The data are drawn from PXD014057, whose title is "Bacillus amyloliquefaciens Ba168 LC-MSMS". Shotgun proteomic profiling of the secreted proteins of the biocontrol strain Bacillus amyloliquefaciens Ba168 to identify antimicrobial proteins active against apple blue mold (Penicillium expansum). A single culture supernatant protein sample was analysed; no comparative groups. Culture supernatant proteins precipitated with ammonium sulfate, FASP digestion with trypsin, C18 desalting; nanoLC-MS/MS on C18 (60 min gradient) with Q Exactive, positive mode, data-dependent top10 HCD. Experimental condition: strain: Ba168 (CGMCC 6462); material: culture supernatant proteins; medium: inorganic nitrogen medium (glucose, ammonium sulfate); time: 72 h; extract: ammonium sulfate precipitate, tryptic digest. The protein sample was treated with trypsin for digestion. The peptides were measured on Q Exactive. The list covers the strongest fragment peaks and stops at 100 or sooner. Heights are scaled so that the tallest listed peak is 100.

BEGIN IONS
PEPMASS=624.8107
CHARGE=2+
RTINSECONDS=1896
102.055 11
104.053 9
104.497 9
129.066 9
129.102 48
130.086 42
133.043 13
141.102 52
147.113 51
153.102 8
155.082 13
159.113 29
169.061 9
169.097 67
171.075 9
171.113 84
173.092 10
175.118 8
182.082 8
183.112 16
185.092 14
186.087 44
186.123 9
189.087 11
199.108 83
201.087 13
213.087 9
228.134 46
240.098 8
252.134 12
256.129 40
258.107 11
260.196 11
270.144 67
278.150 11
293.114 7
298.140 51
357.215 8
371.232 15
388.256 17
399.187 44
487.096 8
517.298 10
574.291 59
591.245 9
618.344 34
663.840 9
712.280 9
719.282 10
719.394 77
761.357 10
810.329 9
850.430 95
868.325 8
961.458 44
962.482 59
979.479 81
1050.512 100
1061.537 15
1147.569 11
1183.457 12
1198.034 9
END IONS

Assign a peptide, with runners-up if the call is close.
{"TPAEMTTEQIK": "99%"}

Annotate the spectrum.
1050.51 y9, 850.43 y7, 171.11 a2, 199.11 b2, 979.48 y8, 719.39 y6, 270.14 b3, 169.10 internal-PA, 574.29 y10^2, 141.10 internal-PA-CO, 298.14 internal-PAE, 147.11 y1, 129.10 y1-H2O, 961.46 y8-H2O, 399.19 b4, 130.09 y1-NH3, 618.34 y5, 388.26 y3, 371.23 y3-NH3, 201.09 internal-AE, 252.13 b3-H2O, 260.20 y2, 1147.57 y10, 102.06 Imm-E, 258.11 internal-EQ, 173.09 internal-AE-CO, 517.30 y4, 104.05 Imm-M, 240.10 internal-EQ-H2O

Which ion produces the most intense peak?
m/z 1050.512 is identified as y9, representing the last 9 residues (AEMTTEQIK), charge 1+.

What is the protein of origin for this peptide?
NADPH dehydrogenase (namA, A0AAP3YCL0), residues 130 to 140.